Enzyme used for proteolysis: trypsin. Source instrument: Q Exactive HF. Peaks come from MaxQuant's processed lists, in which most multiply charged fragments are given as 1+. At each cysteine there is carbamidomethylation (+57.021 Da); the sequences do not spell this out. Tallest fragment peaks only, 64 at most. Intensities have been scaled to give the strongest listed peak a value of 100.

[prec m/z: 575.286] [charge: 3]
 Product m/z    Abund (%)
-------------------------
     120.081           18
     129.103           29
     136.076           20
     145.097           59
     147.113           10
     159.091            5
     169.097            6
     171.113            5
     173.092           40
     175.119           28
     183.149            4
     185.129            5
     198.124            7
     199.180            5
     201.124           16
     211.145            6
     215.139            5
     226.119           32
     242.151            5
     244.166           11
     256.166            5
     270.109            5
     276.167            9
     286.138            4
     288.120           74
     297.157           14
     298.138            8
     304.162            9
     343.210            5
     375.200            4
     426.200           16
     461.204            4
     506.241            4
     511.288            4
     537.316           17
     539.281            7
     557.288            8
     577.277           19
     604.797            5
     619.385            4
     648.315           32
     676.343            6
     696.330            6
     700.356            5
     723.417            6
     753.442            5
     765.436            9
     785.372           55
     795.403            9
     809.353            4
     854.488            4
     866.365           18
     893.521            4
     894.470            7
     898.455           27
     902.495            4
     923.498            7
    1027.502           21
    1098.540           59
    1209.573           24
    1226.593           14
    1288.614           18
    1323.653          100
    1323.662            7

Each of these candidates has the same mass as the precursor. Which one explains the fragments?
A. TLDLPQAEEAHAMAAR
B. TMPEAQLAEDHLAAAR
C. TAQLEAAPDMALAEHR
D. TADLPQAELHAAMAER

The answer is D.

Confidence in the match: confident, 99%
Fragment ions: 1323.653 y12+ | 288.120 b3+ | 1098.540 y10+ | 145.097 a2+ | 785.372 y7+ | 173.092 b2+ | 226.119 int. PQ | 648.315 y6+ | 175.119 y1+ | 898.455 y8+ | 1209.573 y11-NH3+ | 1027.502 y9+ | 577.277 y5+ | 426.200 int. PQAE | 1226.593 y11+ | 297.157 int. PQA | 304.162 y2+ | 198.124 int. PQ-CO | 539.281 int. PQAEL | 211.145 int. LP | 676.343 int. PQAELH | 270.109 b3-H2O+ | 604.797 y11-H2O++ | 506.241 y4+ | 183.149 int. LP-CO | 375.200 y3+